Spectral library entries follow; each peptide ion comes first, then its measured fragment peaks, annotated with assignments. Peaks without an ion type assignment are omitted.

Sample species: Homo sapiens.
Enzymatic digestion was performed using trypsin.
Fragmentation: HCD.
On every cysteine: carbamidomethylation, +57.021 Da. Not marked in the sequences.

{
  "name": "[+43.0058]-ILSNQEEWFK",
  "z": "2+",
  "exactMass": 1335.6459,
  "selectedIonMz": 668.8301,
  "mz": [120.081,129.102,130.086,147.113,157.097,159.091,243.108,270.181,294.181,330.138,387.149,459.184,480.261,609.298,849.385,866.405,980.439,1067.480],
  "height": [10,100,10,9,36,12,6,7,16,3,6,4,17,5,5,5,4,7],
  "annotation": ["imm F","a1","y1-17","y1","b1","imm W","int. NQ","b2","y2","int. SNQ","int. QEE","int. SNQE","y3","y4","y6-17","y6","y7","y8"]
}
Reliability: almost certain, 99%

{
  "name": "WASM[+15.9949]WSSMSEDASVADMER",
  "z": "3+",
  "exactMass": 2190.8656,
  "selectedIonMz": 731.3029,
  "mz": [159.079,159.093,159.114,169.099,175.121,187.109,189.089,199.073,217.084,219.082,230.130,245.078,258.127,287.138,304.165,332.112,345.158,403.150,435.206,463.150,474.187,492.195,550.237,621.272,660.265,678.278,720.340,747.300,765.310,789.356,807.374,852.335,860.402,878.410,975.429,983.393,993.438,1454.558],
  "height": [2,9,6,2,12,2,2,5,8,2,5,3,3,1,3,14,2,3,28,2,2,6,40,100,2,7,33,2,7,3,41,3,2,11,2,9,9,7],
  "annotation": ["int. AS","imm W","int. SV-28","int. SV-18","y1","int. SV","int. SE-28","int. SE-18","int. SE","int. SM","a2","int. ED","b2","y2-17","y2","int. SED","b3","int. SEDA","y3","int. MSED","b4-18","b4","y4","y5","b5-18","b5","y6","b6-18","b6","y7-18","y7","b7","y8-18","y8","y9-18","b8","y9","b13-18"]
}
Reliability: almost certain, 99%

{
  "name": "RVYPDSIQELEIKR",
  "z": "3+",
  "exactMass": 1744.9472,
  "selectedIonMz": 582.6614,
  "mz": [120.082,173.130,175.121,201.125,213.089,215.140,240.099,242.152,243.135,256.178,258.110,264.171,282.111,286.189,300.121,303.216,316.166,329.719,350.678,359.684,371.235,385.236,391.248,407.217,416.225,416.301,419.243,449.265,449.759,458.272,480.252,514.813,527.334,544.774,545.346,558.329,576.658,576.989,631.325,658.430,690.365,700.347,718.358,769.466,787.474,803.448,813.432,831.443,897.523,898.508,915.534,931.512,959.506,1028.617,1060.550,1088.547],
  "height": [27,4,18,2,3,3,2,4,3,2,7,3,3,2,3,7,2,8,3,5,3,5,2,3,3,17,22,16,23,4,2,2,2,3,34,2,2,6,44,39,4,29,100,6,53,19,3,38,6,27,48,2,9,2,2,10],
  "annotation": ["b2-17(2+)","int. SI-28","y1","int. SI","int. PD","int. EL-28","int. QE-18","int. IQ","int. EL","b2","int. QE","y4-18(2+)","int. PDS-18","y2-17","int. PDS","y2","b5(2+)","y5(2+)","b6-18(2+)","b6(2+)","int. EIK","y6-18(2+)","a3","b7-18(2+)","b7(2+)","y3","b3","y7-18(2+)","y7-17(2+)","y7(2+)","b8(2+)","y8(2+)","y4-18","b9(2+)","y4","y9(2+)","precursor-18(3+)","precursor-17(3+)","b5","y5","a6","b6-18","b6","y6-18","y6","a7","b7-18","b7","y7-18","y7-17","y7","a8","b8","y8","a9","b9"]
}
Reliability: almost certain, 99%

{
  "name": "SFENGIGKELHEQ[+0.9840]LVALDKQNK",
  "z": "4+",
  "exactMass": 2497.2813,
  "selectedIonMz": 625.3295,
  "mz": [186.122,201.123,207.112,229.119,235.106,244.127,258.144,261.158,372.188,389.209,517.308,632.334,661.341,674.372,712.375,745.422,816.455,824.438,915.526,926.008,1028.606],
  "height": [3,12,100,2,16,3,2,16,3,3,9,10,3,3,5,5,14,4,10,5,4],
  "annotation": ["int. GK","int. LD-28","a2","int. LD","b2","y2-17","int. KE","y2","y3-17","y3","y4","y5","b18(3+)","y18(3+)","y12(2+)","y6","y7","y14-18(2+)","y8","y16(2+)","y9"]
}
Reliability: highly likely, 85%
Other candidates: SFEN[+0.9840]GIGKELHEQLVALDKQNK (less likely, 10%)

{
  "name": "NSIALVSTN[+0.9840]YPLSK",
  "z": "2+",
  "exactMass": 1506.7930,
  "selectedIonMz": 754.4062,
  "mz": [129.102,130.087,136.076,147.113,157.134,171.077,173.128,174.087,184.072,185.129,187.108,189.087,201.123,202.082,211.144,216.134,217.082,234.145,254.149,272.161,287.171,297.156,298.140,298.211,304.112,315.166,347.229,368.193,369.178,386.204,426.273,444.282,467.180,471.293,481.276,499.286,581.332,589.335,598.351,607.347,722.365,768.421,823.421,892.437,893.428,910.453,1009.518,1122.602,1193.647],
  "height": [21,5,5,9,5,3,5,14,10,16,28,3,9,35,4,2,13,20,3,3,11,40,11,4,2,73,2,14,12,60,4,100,4,4,13,12,4,5,3,37,10,3,15,3,3,99,66,45,71],
  "annotation": ["y1-18","y1-17","imm Y","y1","int. IA-28","int. ST-18","int. SI-28","a2","b2-18","int. IA","int. VS","int. ST","int. SI","b2","int. PL","y2-18","int. TN[+0.9840]","y2","int. SIA-18","int. SIA","a3","b3-18","b3-17","int. IAL","int. STN[+0.9840]","b3","y3","b4-18","b4-17","b4","y4-18","y4","int. STN[+0.9840]Y","a5","b5-18","b5","b6-17","y5-18","b6","y5","y6","b8-18","y7","y8-18","y8-17","y8","y9","y10","y11"]
}
Reliability: almost certain, 99%